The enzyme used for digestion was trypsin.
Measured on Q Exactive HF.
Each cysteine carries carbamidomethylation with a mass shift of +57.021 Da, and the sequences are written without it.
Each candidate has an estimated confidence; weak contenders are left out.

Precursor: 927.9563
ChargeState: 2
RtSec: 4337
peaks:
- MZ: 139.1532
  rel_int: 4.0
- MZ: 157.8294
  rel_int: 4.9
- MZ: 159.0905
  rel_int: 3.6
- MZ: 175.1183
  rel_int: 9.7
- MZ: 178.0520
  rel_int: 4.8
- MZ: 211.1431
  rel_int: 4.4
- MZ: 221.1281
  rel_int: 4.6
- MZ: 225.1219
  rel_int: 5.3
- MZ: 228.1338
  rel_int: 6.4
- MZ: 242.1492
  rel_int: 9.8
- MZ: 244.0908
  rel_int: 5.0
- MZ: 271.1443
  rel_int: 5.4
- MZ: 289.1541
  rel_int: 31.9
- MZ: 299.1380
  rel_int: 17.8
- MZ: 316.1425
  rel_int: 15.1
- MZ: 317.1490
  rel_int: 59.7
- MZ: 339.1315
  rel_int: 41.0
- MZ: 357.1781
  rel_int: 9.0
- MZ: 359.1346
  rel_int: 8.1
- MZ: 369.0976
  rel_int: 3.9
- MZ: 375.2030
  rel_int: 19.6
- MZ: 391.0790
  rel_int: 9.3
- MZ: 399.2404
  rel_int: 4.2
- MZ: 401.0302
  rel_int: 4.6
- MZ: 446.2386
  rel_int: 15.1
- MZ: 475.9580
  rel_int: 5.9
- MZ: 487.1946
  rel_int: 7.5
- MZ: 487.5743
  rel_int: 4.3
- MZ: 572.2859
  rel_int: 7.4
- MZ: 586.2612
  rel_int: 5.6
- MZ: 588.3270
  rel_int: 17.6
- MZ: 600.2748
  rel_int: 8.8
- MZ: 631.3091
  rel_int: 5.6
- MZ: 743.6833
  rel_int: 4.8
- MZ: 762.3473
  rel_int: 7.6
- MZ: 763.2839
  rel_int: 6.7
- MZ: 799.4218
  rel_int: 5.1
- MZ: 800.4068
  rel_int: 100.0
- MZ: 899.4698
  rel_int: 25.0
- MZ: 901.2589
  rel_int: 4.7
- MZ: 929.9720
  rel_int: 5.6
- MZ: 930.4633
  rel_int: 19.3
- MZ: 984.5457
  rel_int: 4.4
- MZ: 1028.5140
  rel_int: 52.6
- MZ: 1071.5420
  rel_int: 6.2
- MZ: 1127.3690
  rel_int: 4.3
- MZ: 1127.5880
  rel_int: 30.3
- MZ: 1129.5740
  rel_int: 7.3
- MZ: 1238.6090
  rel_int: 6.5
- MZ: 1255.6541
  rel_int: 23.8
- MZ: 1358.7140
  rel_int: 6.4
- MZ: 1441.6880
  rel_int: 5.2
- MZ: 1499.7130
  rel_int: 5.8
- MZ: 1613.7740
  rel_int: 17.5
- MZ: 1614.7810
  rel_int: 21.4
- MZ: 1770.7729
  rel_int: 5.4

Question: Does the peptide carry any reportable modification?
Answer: Modifications to report: none.

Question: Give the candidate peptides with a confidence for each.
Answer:
* IQDGWQVEVPDNWLR (0.99)

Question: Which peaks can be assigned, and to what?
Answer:
* 175.1183 = y1
* 588.3270 = y4
* 800.4068 = y6
* 899.4698 = y7
* 1028.5140 = y8
* 1127.5880 = y9
* 1255.6541 = y10
* 1613.7740 = y13
* 242.1492 = b2
* 357.1781 = b3
* 600.2748 = b5
* 1238.6090 = y10-NH3
* 225.1219 = b2-NH3
* 572.2859 = a5
* 228.1338 = int(QV)
* 359.1346 = int(DGW)
* 487.1946 = int(QDGW)
* 159.0905 = immonium W
* 1614.7810 = y13 iso1

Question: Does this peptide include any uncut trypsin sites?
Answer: The peptide contains none.

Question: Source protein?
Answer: Alpha-1,4 glucan phosphorylase (glgP, P73546), residues 184 to 198.